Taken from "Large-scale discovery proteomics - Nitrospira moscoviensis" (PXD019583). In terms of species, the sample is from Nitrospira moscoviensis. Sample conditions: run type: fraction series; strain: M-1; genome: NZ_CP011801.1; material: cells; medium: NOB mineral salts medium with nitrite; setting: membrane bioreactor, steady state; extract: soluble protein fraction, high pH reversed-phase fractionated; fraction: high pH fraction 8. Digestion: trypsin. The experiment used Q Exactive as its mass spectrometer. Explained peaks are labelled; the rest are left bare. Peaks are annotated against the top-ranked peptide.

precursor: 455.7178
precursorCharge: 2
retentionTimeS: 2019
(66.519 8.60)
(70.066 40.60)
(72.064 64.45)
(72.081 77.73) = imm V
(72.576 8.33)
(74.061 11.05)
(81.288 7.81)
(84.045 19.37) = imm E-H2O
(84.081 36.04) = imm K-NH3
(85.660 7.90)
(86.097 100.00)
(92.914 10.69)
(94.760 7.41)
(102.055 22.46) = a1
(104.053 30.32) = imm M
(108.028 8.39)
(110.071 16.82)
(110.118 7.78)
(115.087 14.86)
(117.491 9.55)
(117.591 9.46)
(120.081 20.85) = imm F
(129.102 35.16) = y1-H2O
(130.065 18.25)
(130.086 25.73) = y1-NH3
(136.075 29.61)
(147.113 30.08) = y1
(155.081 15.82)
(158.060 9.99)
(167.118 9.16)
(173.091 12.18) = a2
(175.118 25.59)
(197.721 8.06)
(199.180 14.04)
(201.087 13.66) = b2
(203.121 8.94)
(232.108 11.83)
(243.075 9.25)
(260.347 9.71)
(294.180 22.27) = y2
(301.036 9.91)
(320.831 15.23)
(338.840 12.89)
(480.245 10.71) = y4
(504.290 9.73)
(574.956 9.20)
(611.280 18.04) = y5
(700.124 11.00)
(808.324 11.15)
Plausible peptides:
#1 EAVMADFK - 99%
Mods: none; Monoisotopic mass: 909.4266 Da; Intensity explained: 39%; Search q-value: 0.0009; From protein: ATP-dependent DNA helicase RecG (recG, A0A0K2G9Y6); Position in protein: 654-661; Organism: Nitrospira moscoviensis; Order not shown by the fragments: E1-A2, A5-D6